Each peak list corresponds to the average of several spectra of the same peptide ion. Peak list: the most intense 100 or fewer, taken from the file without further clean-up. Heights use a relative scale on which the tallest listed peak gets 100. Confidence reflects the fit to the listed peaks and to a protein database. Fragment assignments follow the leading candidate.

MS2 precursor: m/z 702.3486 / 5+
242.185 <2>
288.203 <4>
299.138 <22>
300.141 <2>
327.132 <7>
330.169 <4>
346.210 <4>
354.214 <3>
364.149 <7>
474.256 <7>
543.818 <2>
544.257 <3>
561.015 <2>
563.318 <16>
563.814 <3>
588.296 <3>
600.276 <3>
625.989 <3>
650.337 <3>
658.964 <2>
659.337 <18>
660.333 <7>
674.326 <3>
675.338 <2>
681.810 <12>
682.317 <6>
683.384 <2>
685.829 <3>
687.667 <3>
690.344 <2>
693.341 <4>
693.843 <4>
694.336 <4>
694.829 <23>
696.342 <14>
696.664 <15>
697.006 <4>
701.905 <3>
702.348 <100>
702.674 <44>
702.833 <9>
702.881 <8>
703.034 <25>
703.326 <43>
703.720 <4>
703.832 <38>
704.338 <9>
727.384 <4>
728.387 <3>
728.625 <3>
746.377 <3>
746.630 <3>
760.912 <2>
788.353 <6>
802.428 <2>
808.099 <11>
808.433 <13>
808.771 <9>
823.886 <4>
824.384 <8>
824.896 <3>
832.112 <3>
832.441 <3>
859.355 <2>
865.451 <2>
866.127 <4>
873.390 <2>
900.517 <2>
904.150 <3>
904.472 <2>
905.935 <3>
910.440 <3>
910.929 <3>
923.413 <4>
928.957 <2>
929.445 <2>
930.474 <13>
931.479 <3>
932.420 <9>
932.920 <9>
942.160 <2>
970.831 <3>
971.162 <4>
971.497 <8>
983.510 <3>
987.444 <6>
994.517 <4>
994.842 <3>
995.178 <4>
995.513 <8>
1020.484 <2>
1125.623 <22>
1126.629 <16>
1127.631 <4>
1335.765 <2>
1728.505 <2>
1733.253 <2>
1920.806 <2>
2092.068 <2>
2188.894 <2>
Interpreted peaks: y6++ 330.169; y3 346.210; PQK internal 354.214; b3 364.149; y10++ 563.318; y10++ 13C 563.814; y6 659.337; y6 13C 660.333; parent^5 702.348; y21+++ 808.099; y21+++ 13C 808.433; y21+++ 13C2 808.771; y8 900.517; y26+++ 970.831; y26+++ 13C 971.162; y26+++ 13C2 971.497; y27+++ 994.517; y27+++ 13C 994.842; y27+++ 13C2 995.178; y27+++ 13C3 995.513; y10 1125.623; y10 13C 1126.629; y10 13C2 1127.631; y12 1335.765
Candidate: AEYYASNDTAPEHRNEPVQPIPQKLPTDAQK
Certainty: fairly confident, 90%
Next best: none close
Mods: none
Elemental formula: C153H235N43O52
Monoisotopic mass: 3506.7066 Da
Explained intensity: 36%
Stretches of unproven order: A1-Y3, S6-A10, P11-Q19, P20-I21, P22-Q23, K24-L25, P26-D28, A29-K31

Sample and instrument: The sample derives from Escherichia coli. Fragmentation: HCD.